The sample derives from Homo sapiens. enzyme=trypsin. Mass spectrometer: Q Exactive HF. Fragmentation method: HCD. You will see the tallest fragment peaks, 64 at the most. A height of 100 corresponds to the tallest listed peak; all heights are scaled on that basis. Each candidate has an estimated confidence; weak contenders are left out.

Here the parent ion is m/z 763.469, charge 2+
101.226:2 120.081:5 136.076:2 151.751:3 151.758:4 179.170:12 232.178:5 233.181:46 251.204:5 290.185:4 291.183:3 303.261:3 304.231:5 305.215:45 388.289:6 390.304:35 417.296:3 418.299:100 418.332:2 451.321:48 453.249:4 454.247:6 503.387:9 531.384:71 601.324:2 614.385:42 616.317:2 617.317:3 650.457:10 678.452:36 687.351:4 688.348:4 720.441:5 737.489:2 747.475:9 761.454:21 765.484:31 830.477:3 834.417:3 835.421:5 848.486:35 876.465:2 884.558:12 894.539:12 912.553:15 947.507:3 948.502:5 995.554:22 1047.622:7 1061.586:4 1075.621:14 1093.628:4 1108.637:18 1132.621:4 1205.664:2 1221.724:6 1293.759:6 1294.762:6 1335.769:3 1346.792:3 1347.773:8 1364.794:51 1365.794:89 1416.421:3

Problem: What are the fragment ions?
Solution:
451.321 → y1 +K[TMTpro]
614.385 → y2 +Y
761.454 → y3 +F
848.486 → y4 +S
995.554 → y5 +F
1108.637 → y6 +L
418.299 → b1 +[TMTpro]-L
531.384 → b2 +L
678.452 → b3 +F
765.484 → b4 +S
912.553 → b5 +F
1075.621 → b6 +Y
830.477 → y4-H2O
747.475 → b4-H2O
894.539 → b5-H2O
390.304 → a1
503.387 → a2
650.457 → a3
737.489 → a4
884.558 → a5
1047.622 → a6
120.081 → immonium F
136.076 → immonium Y
305.215 → tag ion

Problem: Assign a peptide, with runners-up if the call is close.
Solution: [TMTpro]-LLFSFYK[TMTpro], 0.99

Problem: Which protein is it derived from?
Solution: Fc receptor-like A (FCRLA, Q7L513), residues 205 to 211.

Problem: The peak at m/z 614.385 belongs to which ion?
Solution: m/z 614.385 corresponds to y2, i.e. the last 2 residues (YK), charge 1+.

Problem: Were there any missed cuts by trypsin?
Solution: No missed sites.

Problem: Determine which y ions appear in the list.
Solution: y1, y2, y3, y4, y5 and y6.